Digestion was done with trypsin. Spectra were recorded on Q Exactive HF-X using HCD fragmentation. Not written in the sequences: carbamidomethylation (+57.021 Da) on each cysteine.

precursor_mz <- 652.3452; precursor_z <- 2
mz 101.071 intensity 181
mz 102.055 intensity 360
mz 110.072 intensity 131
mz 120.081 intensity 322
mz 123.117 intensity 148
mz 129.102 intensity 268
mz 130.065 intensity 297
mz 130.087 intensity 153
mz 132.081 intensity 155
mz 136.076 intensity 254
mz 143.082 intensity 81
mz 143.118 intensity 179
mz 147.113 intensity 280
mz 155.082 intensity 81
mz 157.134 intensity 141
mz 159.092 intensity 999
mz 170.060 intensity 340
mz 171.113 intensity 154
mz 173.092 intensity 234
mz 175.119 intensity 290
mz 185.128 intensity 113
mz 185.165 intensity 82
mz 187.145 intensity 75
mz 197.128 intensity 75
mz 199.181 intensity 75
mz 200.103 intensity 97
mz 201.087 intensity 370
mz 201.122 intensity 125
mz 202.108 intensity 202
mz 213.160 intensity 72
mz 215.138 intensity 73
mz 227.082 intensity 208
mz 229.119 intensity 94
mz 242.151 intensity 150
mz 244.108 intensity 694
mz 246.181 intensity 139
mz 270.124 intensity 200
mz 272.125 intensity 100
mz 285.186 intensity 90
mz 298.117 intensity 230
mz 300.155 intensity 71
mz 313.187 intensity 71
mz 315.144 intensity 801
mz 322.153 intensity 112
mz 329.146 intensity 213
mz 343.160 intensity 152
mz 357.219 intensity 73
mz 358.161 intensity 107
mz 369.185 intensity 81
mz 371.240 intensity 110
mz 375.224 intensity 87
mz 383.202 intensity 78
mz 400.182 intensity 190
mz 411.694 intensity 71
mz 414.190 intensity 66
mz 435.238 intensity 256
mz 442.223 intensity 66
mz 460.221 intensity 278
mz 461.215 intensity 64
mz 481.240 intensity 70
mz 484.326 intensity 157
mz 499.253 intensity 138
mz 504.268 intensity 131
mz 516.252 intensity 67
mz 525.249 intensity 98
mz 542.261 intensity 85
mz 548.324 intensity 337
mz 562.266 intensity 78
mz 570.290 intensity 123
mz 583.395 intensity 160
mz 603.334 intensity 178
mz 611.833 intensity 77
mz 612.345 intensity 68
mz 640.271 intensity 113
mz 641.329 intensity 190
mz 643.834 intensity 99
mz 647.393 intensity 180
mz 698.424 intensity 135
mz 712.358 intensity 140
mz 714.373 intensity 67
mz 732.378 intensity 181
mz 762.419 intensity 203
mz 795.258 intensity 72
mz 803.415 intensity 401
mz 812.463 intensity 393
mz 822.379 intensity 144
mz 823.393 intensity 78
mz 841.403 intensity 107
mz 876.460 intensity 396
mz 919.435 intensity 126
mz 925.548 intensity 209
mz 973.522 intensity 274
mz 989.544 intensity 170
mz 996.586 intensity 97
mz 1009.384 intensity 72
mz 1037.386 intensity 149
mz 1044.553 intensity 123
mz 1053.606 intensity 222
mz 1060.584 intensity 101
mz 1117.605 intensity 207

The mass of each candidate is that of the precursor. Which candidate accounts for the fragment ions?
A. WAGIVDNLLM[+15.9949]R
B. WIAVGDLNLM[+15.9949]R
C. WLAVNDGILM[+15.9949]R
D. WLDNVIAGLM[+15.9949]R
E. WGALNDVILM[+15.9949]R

E. Tally of matched b and y ions: 8 for A, 4 for B, 5 for C, 4 for D and 12 for E.

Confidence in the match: almost certain, 99%
Fragment assignments: {"159.092": "Imm-W", "175.119": "y1", "242.151": "internal GAL", "244.108": "b2", "315.144": "b3", "322.153": "y2", "343.160": "internal LND", "371.240": "y3-CH4SO", "435.238": "y3", "484.326": "y4-CH4SO", "525.249": "b5-NH3", "548.324": "y4", "583.395": "y5-CH4SO", "640.271": "b6-NH3", "643.834": "precursor-NH3++", "647.393": "y5", "698.424": "y6-CH4SO", "762.419": "y6", "812.463": "y7-CH4SO", "876.460": "y7", "925.548": "y8-CH4SO", "989.544": "y8", "996.586": "y9-CH4SO", "1053.606": "y10-CH4SO", "1060.584": "y9", "1117.605": "y10"}
Another precursor seems to contribute: AEQAVAAAEAAGIAEVEEVK, charge 3, m/z 652.67; its peaks: y1 147.113, b2 201.087, y2 246.181, b3 329.146, y3 375.224, b4 400.182, b5 499.253, y4 504.268, b6 570.290, y5 603.334, b7 641.329, b8 712.358, y6 732.378, y7 803.415, b9 841.403, y9 973.522, y10 1044.553